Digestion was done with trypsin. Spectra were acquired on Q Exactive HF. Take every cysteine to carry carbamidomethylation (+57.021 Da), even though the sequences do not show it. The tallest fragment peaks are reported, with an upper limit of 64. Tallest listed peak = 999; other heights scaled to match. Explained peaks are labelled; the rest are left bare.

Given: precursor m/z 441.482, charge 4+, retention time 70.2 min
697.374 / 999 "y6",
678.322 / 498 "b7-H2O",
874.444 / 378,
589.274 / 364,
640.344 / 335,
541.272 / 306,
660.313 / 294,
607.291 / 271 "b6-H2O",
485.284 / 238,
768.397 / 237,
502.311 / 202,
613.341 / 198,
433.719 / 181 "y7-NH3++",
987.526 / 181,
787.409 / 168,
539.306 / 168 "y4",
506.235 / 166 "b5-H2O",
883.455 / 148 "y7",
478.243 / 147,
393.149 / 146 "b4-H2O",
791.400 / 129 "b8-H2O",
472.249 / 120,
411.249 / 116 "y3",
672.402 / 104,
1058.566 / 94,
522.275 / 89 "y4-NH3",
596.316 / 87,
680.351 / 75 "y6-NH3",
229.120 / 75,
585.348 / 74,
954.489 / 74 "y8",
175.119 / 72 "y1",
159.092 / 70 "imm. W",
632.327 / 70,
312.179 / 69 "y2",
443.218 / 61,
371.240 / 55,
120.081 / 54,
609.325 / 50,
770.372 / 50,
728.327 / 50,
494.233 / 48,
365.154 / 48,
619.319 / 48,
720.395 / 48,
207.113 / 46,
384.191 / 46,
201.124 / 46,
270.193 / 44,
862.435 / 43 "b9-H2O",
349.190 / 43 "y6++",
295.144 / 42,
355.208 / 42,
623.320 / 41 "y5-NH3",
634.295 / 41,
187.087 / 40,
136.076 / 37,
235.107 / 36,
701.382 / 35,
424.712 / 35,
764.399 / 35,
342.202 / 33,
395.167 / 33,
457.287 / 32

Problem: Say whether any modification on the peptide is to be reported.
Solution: The answer is no.

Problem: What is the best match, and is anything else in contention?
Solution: EGSHITAIAWGTQVHR (confident)

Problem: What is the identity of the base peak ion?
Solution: It is y6 at m/z 697.374: the last 6 residues (GTQVHR), charge 1+.

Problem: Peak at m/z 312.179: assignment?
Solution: m/z 312.179 = y2; the last 2 residues (HR), charge 1+.

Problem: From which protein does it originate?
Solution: 3-methyl-2-oxobutanoate dehydrogenase (2-methylpropanoyl-transferring) (BN1205_099490, B9PIV3, Toxoplasma gondii), residues 300 to 315.

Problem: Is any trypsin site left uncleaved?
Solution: None were missed.